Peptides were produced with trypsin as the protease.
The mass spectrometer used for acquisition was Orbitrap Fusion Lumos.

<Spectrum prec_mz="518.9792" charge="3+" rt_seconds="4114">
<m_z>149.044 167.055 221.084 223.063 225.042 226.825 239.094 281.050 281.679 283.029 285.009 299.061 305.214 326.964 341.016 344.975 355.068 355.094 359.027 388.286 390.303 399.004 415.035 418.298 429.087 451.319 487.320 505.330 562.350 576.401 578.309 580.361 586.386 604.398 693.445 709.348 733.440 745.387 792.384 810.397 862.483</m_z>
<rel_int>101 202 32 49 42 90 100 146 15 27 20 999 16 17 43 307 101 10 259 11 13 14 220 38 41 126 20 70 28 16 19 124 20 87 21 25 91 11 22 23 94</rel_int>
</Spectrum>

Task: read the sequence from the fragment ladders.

The precursor sits at m/z 518.9792 with charge 3+, so the neutral mass is 1553.916 Da.

Beginning at water plus a proton (19.018), read the y ions from the C-terminus:
y1 451.319: +432.301 = K(+304.21)
y2 580.361: +129.042 = E
y3 693.445: +113.084 = L/I
From the final y ion to the whole peptide (MH+): 861.48 = a gap, not read here

b series, reading in from the N-terminus, initial value a proton (1.007):
b1 418.298: +417.291 = L/I with the terminal +304.21
b2 505.330: +87.032 = S
b3 604.398: +99.068 = V
b4 733.440: +129.042 = E
b5 862.483: +129.043 = E
Whole peptide (MH+, less water) minus the last b ion: 674.43 = a gap, not read here

Peptide: [+304.2071]-LSVEELEK[+304.2071] | calculated mass: 1553.916 Da. The masses do not tell L from I, so that choice is not read from the ladders.

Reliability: 99%
Explained peaks: 281.679 y(2)-H2O++, 305.214 whole tag, 390.303 a(1), 418.298 b(1), 451.319 y(1), 487.320 b(2)-H2O, 505.330 b(2), 562.350 y(2)-H2O, 576.401 a(3), 580.361 y(2), 586.386 b(3)-H2O, 604.398 b(3), 693.445 y(3), 733.440 b(4), 862.483 b(5)